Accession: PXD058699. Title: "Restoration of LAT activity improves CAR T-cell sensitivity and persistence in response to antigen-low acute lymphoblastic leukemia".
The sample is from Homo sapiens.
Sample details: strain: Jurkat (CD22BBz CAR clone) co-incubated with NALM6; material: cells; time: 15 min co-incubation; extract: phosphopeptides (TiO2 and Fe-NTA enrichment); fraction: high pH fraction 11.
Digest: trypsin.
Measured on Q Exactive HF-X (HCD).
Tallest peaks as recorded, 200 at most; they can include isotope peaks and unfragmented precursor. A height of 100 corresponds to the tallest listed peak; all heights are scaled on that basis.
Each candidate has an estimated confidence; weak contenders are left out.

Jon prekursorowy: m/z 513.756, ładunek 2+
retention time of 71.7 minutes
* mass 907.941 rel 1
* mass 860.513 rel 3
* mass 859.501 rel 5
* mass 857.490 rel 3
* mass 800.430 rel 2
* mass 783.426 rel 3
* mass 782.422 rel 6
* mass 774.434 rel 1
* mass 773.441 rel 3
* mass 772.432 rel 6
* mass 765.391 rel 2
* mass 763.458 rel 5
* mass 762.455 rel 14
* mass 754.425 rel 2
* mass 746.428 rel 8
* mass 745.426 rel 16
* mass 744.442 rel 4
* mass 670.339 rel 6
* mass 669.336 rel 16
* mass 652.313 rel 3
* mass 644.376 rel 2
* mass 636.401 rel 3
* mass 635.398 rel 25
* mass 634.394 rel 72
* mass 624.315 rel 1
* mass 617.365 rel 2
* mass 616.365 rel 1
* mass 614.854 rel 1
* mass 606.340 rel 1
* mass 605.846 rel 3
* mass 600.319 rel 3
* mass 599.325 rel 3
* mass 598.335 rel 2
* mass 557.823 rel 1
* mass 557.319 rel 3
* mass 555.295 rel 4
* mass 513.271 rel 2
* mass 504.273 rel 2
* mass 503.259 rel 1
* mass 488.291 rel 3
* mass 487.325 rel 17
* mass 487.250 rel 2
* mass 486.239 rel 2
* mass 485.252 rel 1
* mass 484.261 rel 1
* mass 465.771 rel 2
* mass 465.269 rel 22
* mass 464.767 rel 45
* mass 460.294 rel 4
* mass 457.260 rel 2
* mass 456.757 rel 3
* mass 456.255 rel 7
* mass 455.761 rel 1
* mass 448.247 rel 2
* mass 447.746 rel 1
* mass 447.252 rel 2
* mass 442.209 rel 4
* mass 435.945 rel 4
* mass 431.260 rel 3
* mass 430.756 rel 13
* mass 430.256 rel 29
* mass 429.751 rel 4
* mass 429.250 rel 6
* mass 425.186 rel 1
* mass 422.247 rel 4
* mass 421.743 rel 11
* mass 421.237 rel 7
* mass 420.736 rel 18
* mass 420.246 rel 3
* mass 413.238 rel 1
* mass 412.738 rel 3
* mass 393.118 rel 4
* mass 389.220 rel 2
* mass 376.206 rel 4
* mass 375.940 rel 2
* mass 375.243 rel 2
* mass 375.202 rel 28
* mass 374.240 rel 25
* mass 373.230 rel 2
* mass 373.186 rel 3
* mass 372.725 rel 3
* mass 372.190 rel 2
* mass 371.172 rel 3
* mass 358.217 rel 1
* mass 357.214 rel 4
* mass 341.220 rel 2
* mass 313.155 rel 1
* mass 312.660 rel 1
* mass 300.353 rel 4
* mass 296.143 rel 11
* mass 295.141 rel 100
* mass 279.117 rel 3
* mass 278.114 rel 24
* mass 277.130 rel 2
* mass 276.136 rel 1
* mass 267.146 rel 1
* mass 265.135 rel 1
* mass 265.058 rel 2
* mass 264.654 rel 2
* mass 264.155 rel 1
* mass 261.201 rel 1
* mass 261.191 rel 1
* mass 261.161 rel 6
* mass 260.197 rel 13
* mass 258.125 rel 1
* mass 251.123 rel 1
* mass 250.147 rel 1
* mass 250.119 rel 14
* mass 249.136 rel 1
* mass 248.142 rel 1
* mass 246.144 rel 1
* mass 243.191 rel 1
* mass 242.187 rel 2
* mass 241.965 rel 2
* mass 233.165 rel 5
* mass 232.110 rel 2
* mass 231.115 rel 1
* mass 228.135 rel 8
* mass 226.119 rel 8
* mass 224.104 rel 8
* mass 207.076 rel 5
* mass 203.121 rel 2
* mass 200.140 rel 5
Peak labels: y2 260.197; y3 374.240; y4 487.325; y5 634.394; y6 762.455; y7 859.501; y7^2+ 430.256; b2 265.058; b3 393.118; y2-H2O 242.187; y3-NH3 357.214; y5-NH3 617.365; y6-NH3 745.426; b3-H3PO4 295.141; b4-H3PO4 442.209; b5-H3PO4 555.295; b6-H3PO4 669.336; b7-H3PO4 782.422; precursor-H3PO4^2+ 464.767; internal-IN-CO 200.140; internal-PQ 226.119; internal-IN 228.135; internal-FI-CO 233.165; internal-QF-CO 248.142; internal-FI 261.161; internal-QF 276.136; internal-INL 341.220; internal-PQF 373.186; internal-FIN 375.202; internal-QFI 389.220; internal-FINL 488.291; internal-QFIN 503.259; internal-PQFIN 600.319; y2 isotope 261.201; b3-H3PO4 isotope 296.143; y3-NH3 isotope 358.217; y3 isotope 375.243; internal-FIN isotope 376.206; y7^2+ isotope 430.756; y7^2+ 2nd isotope 431.260; precursor-H3PO4^2+ isotope 465.269; precursor-H3PO4^2+ 2nd isotope 465.771; y5 isotope 635.398; y5 2nd isotope 636.401; b6-H3PO4 isotope 670.339; y6-NH3 isotope 746.428; y6 isotope 763.458; b7-H3PO4 isotope 783.426
Peptide call: S(ph)PQFINLK (confidence 99%)
Modifications: phosphorylation on S1
Formula: C44H72N11O15P
Bonds covered: 6 of 7
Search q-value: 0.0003
Protein: PHD finger protein 3 (PHF3, Q92576)
Organism: Homo sapiens
Precursor neutral mass: 1025.497 Da